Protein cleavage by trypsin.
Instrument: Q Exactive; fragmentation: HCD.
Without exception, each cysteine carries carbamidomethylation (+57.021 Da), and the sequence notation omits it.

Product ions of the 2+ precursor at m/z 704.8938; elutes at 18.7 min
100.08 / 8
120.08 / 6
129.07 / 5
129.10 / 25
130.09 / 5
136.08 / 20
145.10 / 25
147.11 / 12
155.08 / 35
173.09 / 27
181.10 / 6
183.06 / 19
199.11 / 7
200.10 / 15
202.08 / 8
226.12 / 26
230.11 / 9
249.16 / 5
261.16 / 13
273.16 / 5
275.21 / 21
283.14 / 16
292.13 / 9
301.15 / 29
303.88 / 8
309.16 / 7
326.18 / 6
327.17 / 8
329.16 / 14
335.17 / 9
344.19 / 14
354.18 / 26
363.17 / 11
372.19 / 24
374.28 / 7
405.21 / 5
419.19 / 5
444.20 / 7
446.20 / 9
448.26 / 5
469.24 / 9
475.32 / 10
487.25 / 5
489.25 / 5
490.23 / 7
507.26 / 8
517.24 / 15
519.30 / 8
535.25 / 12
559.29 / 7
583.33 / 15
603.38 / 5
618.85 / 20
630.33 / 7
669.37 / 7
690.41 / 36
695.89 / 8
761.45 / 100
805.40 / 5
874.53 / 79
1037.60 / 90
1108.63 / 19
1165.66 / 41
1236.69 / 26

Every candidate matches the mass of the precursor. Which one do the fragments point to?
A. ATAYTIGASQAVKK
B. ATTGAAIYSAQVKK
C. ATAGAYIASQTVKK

Candidate C, ATAGAYIASQTVKK. Matching b and y ions: 9 for A, 7 for B and 20 for C.

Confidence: high, 99%
Fragment ions: AG internal 129.07; y1-H2O 129.10; y1-NH3 130.09; immonium Y 136.08; a2 145.10; y1 147.11; b2-H2O 155.08; b2 173.09; AGA internal 200.10; b3-H2O 226.12; QT internal 230.11; a4 273.16; y2 275.21; b4-H2O 283.14; GAY internal 292.13; b4 301.15; a5 344.19; b5-H2O 354.18; AGAY internal 363.17; b5 372.19; y3 374.28; GAYI internal 405.21; y4 475.32; a6 507.26; b6-H2O 517.24; y9++ 519.30; b6 535.25; y11++ 583.33; y5 603.38; y12++ 618.85; b7-H2O 630.33; y13++ 669.37; y6 690.41; precursor-H2O++ 695.89; y7 761.45; y8 874.53; y9 1037.60; y10 1108.63; y11 1165.66; y12 1236.69